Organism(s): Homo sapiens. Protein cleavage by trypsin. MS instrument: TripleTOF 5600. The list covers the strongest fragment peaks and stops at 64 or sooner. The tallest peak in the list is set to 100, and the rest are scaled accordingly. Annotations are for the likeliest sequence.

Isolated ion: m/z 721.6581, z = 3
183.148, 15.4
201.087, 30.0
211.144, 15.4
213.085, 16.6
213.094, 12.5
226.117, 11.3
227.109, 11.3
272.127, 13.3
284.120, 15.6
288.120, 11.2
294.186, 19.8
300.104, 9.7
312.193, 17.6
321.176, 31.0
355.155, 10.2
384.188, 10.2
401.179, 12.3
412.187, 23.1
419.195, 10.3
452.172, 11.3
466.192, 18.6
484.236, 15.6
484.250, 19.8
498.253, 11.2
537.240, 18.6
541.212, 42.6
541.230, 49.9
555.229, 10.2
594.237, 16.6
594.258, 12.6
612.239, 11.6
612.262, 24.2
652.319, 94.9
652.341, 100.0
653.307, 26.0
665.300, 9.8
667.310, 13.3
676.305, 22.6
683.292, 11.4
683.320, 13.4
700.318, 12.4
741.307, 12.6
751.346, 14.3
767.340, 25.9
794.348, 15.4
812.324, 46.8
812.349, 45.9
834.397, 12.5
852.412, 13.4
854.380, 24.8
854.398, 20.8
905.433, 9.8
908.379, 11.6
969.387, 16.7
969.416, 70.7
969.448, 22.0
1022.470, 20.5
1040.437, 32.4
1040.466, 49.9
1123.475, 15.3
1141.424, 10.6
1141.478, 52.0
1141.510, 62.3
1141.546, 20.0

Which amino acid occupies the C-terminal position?
Lysine, K.

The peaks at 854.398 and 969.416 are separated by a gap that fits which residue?
That is a gap of 115.018, so it matches aspartate (D) (residue mass 115.027).

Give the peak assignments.
201.087: b(2); 272.127: b(3); 288.120: internal TAD; 312.193: internal PIT; 321.176: y(3); 384.188: y(7)++; 412.187: internal PDAGA; 419.195: internal PAYS; 466.192: b(5)-H2O; 484.236: y(4); 537.240: b(6)-H2O; 541.230: internal PDAGAE; 594.258: b(7)-H2O; 612.262: b(7); 652.341: y(6); 665.300: b(8)-H2O; 667.310: y(13)-H2O++; 683.292: b(8); 812.349: b(9); 854.398: y(8); 969.416: y(9); 1022.470: b(11); 1040.466: y(10); 1123.475: y(11)-H2O; 1141.510: y(11)

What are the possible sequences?
EAAPDAGAEPITADSDPAYSSK
Certainty: 99%

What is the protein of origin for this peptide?
Cell cycle and apoptosis regulator protein 2 (CCAR2, Q8N163), residues 288 to 309.

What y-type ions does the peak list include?
y3, y4, y6, y7, y8, y9, y10 and y11.

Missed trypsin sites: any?
None were missed.